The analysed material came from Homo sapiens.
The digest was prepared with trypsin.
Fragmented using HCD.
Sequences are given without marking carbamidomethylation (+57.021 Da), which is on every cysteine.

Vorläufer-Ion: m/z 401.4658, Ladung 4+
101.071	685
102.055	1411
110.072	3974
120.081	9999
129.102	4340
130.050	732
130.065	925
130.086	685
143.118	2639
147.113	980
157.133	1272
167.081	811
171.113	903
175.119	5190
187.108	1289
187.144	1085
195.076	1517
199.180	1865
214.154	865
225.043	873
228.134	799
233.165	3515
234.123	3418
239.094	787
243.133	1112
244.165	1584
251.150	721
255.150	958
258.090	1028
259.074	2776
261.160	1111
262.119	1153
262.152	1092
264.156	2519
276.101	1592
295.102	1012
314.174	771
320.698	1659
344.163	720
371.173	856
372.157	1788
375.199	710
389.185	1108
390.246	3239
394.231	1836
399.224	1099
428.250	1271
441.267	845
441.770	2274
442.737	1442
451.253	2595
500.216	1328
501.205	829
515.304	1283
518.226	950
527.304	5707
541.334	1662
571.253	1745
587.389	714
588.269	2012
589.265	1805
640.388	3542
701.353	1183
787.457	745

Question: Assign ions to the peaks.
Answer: 175.119 -> y1 +R; 390.246 -> y3 +SK; 527.304 -> y4 +H; 264.156 -> y4^2; 640.388 -> y5 +L; 320.698 -> y5^2; 787.457 -> y6 +F; 394.231 -> y6^2; 451.253 -> y7^2 +N; 276.101 -> b2 +QM(+15.99); 389.185 -> b3 +L; 518.226 -> b4 +E; 589.265 -> b5 +A; 255.150 -> y4-H2O^2; 442.737 -> y7-NH3^2; 258.090 -> b2-H2O; 259.074 -> b2-NH3; 371.173 -> b3-H2O; 372.157 -> b3-NH3; 500.216 -> b4-H2O; 501.205 -> b4-NH3; 571.253 -> b5-H2O; 101.071 -> a1; 228.134 -> LN internal; 233.165 -> FL-CO internal; 234.123 -> NF-CO internal; 243.133 -> LE internal; 251.150 -> LH internal; 261.160 -> FL internal; 262.119 -> NF internal; 375.199 -> LNF internal; 102.055 -> Imm-E; 110.072 -> Imm-H; 120.081 -> Imm-F

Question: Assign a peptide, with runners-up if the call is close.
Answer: QM(+15.99)LEALNFLHSKR
How sure: confident, 99%

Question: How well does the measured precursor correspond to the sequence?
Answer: Since the calculated m/z is 401.4660, the error works out to -0.4 ppm.

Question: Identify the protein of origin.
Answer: Serine/threonine-protein kinase 10 (STK10, O94804), residues 140 to 152.

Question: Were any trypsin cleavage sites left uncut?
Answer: 1, namely after K12.

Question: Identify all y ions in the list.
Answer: y1, y3, y4, y5, y6 and y7.